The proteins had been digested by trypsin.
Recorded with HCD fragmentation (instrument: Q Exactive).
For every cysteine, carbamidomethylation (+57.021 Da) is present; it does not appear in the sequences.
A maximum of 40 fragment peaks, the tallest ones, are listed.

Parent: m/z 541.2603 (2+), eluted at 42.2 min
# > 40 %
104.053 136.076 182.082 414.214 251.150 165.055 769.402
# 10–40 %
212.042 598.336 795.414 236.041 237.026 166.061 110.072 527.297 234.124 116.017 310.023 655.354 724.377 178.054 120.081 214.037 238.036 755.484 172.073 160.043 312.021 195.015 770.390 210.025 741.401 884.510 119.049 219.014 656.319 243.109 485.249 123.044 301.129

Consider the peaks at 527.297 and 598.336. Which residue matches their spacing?
The two peaks differ by 71.039; this matches alanine (A), residue mass 71.037.

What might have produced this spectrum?
IHYLAGNMY
Posterior probability: 99%

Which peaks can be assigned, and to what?
imm M: 104.053
imm Y: 136.076
y(1): 182.082
b(3): 414.214
b(2): 251.150
b(7): 769.402
b(5): 598.336
imm H: 110.072
b(4): 527.297
b(6): 655.354
GN internal: 172.073
a(7): 741.401
AGN internal: 243.109
HYLA internal: 485.249
HY internal: 301.129

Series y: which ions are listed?
y1.

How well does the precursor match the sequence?
-0.2 ppm, based on a calculated m/z of 541.2604.

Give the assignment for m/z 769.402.
Peak m/z 769.402 -> b(7): the first 7 residues (IHYLAGN), charge 1+.